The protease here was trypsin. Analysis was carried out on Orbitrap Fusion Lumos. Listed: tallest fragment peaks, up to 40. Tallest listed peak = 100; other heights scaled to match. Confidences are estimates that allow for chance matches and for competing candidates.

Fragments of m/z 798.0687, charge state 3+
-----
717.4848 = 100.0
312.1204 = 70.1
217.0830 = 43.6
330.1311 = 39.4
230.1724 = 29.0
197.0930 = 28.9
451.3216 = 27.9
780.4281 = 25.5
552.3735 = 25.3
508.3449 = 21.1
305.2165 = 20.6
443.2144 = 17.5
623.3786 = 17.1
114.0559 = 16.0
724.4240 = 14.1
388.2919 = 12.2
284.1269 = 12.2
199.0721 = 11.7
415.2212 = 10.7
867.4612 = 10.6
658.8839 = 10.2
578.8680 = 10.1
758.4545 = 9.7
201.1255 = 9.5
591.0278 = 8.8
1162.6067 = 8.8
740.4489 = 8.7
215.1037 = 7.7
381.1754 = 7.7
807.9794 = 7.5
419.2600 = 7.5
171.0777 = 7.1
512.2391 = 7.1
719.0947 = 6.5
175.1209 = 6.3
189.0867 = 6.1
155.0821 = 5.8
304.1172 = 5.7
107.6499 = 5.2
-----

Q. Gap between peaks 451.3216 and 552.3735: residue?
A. The gap amounts to 101.0519; the matching residue is threonine (T) at residue mass 101.0477.

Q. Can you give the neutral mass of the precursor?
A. That works out to 2391.184 Da: (m/z − 1.00728) × 3.

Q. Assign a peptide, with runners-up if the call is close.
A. (+42.01)-ATDISESSGADC(+57.02)K(+304.21)GDTK(+304.21)
Reliability: 99%

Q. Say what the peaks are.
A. 114.0559 (b1) | 189.0867 (internal TD-CO) | 197.0930 (b2-H2O) | 199.0721 (internal TD-H2O) | 201.1255 (internal IS) | 215.1037 (b2) | 217.0830 (internal TD) | 304.1172 (internal SES) | 305.2165 (tag ion) | 312.1204 (b3-H2O) | 330.1311 (b3) | 415.2212 (a4) | 443.2144 (b4) | 451.3216 (y1) | 512.2391 (b5-H2O) | 552.3735 (y2) | 578.8680 (y5²⁺) | 658.8839 (y6²⁺) | 724.4240 (y4) | 780.4281 (y9²⁺) | 867.4612 (y11²⁺)

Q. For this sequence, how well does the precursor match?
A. m/z (calc) = 798.0646; error = +5.1 ppm.

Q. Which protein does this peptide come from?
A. Density-regulated protein (Denr, Q9CQJ6), residues 2 to 18.